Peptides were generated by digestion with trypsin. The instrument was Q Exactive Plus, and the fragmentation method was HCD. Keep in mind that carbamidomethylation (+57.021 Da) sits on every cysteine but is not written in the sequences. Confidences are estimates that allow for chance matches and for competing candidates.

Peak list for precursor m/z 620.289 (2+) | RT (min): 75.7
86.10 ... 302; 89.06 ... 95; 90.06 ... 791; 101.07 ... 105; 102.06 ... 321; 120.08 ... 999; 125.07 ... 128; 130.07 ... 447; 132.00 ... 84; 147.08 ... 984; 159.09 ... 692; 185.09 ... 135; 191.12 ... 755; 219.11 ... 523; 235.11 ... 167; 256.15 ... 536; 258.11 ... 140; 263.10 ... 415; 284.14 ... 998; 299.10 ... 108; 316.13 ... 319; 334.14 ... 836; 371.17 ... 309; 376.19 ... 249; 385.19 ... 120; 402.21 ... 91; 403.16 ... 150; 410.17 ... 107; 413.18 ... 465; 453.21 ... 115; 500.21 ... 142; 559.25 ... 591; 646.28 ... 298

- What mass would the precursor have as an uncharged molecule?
  1238.563 Da. Working: subtract the proton mass 1.00728 from the m/z, then multiply by 2.

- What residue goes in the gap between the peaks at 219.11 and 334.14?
  Peak-to-peak difference 115.03; matches aspartate (D), residue mass 115.03.

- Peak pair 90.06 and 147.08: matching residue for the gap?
  A residue mass of 57.02, that of glycine (G), matches the observed gap of 57.02.

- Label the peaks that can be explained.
  120.08 -> immonium F, 284.14 -> internal PW, 147.08 -> y(2), 334.14 -> b(3), 90.06 -> y(1), 191.12 -> a(2), 159.09 -> immonium W, 559.25 -> y(5), 256.15 -> internal PW-CO, 219.11 -> b(2), 413.18 -> internal PWE, 263.10 -> internal FD, 102.06 -> immonium E, 316.13 -> b(3)-H2O, 371.17 -> internal SPW, 86.10 -> immonium L/I, 646.28 -> y(6), 376.19 -> internal DFL, 235.11 -> internal FD-CO, 258.11 -> y(3)-H2O, 185.09 -> internal SP, 410.17 -> internal FDF

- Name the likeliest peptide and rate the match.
  AFDFLSPWEGA [very high]

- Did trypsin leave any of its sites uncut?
  None present.